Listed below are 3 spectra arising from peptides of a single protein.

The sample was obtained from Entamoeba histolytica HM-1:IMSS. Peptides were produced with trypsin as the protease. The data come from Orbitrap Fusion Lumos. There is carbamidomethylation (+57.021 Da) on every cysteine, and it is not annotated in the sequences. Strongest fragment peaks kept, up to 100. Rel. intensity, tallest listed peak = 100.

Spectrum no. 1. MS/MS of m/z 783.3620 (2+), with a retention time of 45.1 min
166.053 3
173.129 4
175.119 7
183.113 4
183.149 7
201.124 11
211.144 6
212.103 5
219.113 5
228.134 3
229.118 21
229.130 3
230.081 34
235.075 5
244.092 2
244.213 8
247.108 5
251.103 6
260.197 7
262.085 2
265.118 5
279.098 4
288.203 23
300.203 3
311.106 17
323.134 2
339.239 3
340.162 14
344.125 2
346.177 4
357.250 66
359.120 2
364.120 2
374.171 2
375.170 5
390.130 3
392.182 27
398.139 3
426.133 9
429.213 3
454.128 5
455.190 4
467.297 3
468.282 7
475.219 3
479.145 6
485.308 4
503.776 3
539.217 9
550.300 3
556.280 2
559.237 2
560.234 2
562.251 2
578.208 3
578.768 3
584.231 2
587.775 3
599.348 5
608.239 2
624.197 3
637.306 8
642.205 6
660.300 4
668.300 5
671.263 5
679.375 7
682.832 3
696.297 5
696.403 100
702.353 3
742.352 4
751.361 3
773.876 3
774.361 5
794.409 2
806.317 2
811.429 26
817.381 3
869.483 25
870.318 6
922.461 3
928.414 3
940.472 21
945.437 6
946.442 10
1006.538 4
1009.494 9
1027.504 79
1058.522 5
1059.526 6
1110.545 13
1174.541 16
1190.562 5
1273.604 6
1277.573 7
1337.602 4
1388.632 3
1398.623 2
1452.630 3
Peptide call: LDYM[Oxidation]SEDPNQPLK
Confidence: firm, 99%
Marked peaks: int PL-CO 183.15, a(2) 201.12, int PL 211.14, int PN 212.10, b(2) 229.12, int M[Oxidation]S 235.08, int DY-CO 251.10, y(2) 260.20, int DY 279.10, int YM[Oxidation] 311.11, y(3)-H2O 339.24, int PNQ 340.16, y(3) 357.25, int M[Oxidation]SE 364.12, b(3)-H2O 374.17, b(3) 392.18, int YM[Oxidation]S 398.14, int DYM[Oxidation] 426.13, int DPNQ 455.19, y(4)-H2O 467.30, y(4)-NH3 468.28, b(4)-CH4SO 475.22, int M[Oxidation]SED 479.15, y(4) 485.31, b(4) 539.22, int PNQPL 550.30, b(5)-CH4SO 562.25, y(10)-H2O++ 578.77, y(10)++ 587.78, y(5) 599.35, b(5)-H2O 608.24, y(11)-H2O++ 660.30, y(6)-NH3 679.38, y(6) 696.40, parent-CH4SO++ 751.36, parent-H2O++ 774.36, y(7)-NH3 794.41, b(7)-CH4SO 806.32, y(7) 811.43, b(7) 870.32, y(8)-H2O 922.46, y(8) 940.47, y(9)-H2O 1009.49, y(9) 1027.50, y(10)-CH4SO 1110.55, y(10) 1174.54, y(11)-CH4SO 1273.60, y(11) 1337.60, y(12)-CH4SO 1388.63, y(12) 1452.63

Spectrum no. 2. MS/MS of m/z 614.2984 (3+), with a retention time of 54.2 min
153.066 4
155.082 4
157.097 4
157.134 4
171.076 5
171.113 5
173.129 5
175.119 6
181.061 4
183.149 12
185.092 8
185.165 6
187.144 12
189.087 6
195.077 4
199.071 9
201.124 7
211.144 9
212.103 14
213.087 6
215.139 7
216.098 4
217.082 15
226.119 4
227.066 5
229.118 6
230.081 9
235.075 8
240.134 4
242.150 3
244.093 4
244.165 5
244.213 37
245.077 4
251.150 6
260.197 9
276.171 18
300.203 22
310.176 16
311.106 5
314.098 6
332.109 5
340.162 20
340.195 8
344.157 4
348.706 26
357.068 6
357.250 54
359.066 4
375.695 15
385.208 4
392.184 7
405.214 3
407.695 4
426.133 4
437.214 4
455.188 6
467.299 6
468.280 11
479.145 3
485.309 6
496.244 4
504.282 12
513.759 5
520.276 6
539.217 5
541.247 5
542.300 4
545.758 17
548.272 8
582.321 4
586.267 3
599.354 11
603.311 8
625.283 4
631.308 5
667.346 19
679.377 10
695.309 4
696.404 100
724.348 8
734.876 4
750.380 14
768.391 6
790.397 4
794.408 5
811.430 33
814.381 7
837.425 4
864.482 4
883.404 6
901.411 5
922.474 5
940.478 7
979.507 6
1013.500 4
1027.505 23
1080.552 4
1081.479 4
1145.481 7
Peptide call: FKLDYM[Oxidation]SEDPNQPLK
Confidence: firm, 99%
Marked peaks: int PL-CO 183.15, int DP-CO 185.09, int SE-CO 189.09, int SE-H2O 199.07, int LD-CO 201.12, int PL 211.14, int PN 212.10, int DP 213.09, int SE 217.08, int QP 226.12, int ED-H2O 227.07, int LD 229.12, int M[Oxidation]S 235.08, int ED 245.08, y(2) 260.20, b(2) 276.17, int YM[Oxidation] 311.11, int SED-H2O 314.10, int SED 332.11, int PNQ 340.16, y(6)-NH3++ 340.20, y(6)++ 348.71, y(3) 357.25, int LDY 392.18, b(6)++ 407.70, int DYM[Oxidation] 426.13, int PNQP 437.21, int DPNQ 455.19, y(4)-H2O 467.30, y(4)-NH3 468.28, int M[Oxidation]SED 479.15, y(4) 485.31, b(4) 504.28, int KLDY 520.28, int LDYM[Oxidation] 539.22, y(5)-NH3 582.32, y(5) 599.35, b(5) 667.35, y(6)-NH3 679.38, y(6) 696.40, b(6)-CH4SO 750.38, y(7)-NH3 794.41, y(7) 811.43, b(6) 814.38, b(7)-H2O 883.40, b(7) 901.41, y(8) 940.48, y(9) 1027.51, b(9)-CH4SO 1081.48, b(9) 1145.48

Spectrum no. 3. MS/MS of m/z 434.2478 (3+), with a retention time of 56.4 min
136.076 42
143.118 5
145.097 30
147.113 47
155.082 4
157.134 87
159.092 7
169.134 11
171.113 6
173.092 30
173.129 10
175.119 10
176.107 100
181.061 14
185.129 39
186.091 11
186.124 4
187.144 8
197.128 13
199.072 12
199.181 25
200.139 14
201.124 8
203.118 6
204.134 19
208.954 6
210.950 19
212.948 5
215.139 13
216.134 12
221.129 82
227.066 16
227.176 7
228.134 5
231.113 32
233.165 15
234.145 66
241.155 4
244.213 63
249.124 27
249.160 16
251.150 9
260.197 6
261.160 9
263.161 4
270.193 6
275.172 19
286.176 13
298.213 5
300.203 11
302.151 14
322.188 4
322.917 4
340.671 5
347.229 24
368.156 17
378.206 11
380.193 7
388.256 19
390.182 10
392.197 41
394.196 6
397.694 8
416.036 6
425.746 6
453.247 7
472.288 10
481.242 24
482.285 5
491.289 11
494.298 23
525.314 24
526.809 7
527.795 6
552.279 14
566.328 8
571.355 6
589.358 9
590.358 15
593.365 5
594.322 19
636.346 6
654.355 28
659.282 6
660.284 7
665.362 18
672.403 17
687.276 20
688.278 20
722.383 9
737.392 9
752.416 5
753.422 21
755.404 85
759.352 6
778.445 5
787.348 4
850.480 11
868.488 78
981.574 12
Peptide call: FTAILTEHLAGK
Confidence: firm, 99%
Marked peaks: y(1) 147.11, y(2)-H2O 186.12, y(2) 204.13, a(2) 221.13, b(2)-H2O 231.11, b(2) 249.12, y(5)++ 263.16, y(3) 275.17, int TAI 286.18, int AIL 298.21, b(3)-H2O 302.15, int HLA 322.19, int TEH 368.16, y(7)++ 378.21, int EHL 380.19, y(4) 388.26, y(8)-H2O++ 425.75, int LTEH 481.24, y(9)-H2O++ 482.29, y(9)++ 491.29, y(5) 525.31, y(10)++ 526.81, y(6)-H2O 636.35, y(6) 654.36, y(7)-H2O 737.39, y(7) 755.40, y(8)-H2O 850.48, y(8) 868.49, y(9) 981.57

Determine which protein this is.
Probable threonine--tRNA ligase, cytoplasmic (EHI_103730, C4LVL5).

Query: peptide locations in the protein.
FKLDYMSEDPNQPLK (531-545), LDYMSEDPNQPLK (533-545), FTAILTEHLAGK (561-572).

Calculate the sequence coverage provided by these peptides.
They account for 27 of the protein's 676 residues (4%).